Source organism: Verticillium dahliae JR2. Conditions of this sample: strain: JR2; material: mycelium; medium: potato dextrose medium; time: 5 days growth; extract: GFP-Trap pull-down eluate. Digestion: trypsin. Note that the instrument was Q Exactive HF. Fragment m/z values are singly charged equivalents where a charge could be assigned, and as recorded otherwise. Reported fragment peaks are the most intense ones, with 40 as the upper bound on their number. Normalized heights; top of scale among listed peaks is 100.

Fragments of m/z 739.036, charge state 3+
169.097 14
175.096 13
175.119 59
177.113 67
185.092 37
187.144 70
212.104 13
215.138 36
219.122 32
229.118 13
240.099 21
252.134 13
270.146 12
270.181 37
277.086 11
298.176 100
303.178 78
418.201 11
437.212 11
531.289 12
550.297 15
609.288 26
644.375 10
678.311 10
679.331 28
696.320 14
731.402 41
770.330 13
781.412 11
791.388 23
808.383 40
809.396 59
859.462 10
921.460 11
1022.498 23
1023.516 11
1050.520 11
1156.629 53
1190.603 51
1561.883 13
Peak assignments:
175.119 → y1+
303.178 → y2+
418.201 → y3+
531.289 → y4+
644.375 → y5+
731.402 → y6+
859.462 → y7+
1156.629 → y10+
185.092 → b2+
298.176 → b3+
270.181 → a3+
Rank 1: (ac)-AAILDADAM(ox)EPSLQSLLDQR
Assignment confidence: 99%
Modified residues: acetylation on the N-terminus and oxidation on M9; Molecular formula: C93H155N25O35S; Bond coverage: 10 of 19; From protein: ArsA/GET3 Anion-transporting ATPase-like domain-containing protein (BJF96_g7027, A0A2J8F6I7); Protein positions: 2-21